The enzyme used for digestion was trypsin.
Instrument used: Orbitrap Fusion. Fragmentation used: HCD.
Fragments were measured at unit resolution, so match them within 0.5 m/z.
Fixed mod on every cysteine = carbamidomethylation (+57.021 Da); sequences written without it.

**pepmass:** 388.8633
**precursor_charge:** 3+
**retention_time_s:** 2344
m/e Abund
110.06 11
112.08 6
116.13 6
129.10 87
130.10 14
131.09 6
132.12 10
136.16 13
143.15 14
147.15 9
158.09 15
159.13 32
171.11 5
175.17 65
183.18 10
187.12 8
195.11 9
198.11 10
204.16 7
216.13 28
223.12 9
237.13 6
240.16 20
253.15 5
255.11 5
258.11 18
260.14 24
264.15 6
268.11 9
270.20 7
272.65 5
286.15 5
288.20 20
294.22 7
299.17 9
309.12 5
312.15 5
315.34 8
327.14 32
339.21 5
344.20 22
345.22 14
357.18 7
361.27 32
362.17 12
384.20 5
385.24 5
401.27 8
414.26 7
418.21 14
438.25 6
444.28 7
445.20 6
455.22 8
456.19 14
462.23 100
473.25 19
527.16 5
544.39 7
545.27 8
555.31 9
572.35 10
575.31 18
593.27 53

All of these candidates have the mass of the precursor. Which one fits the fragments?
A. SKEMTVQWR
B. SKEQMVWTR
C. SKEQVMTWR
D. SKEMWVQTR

C, that is, SKEQVMTWR. Matched b and y ions stand at 5 for A, 7 for B, 9 for C and 4 for D.

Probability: 0.99
Fragment matches:
175.17  y1
361.27  y2
462.23  y3
593.27  y4
216.13  b2
473.25  b4
237.13  b4++
572.35  b5
158.09  y1-NH3
344.20  y2-NH3
444.28  y3-H2O
198.11  b2-H2O
327.14  b3-H2O
455.22  b4-H2O
159.13  immonium W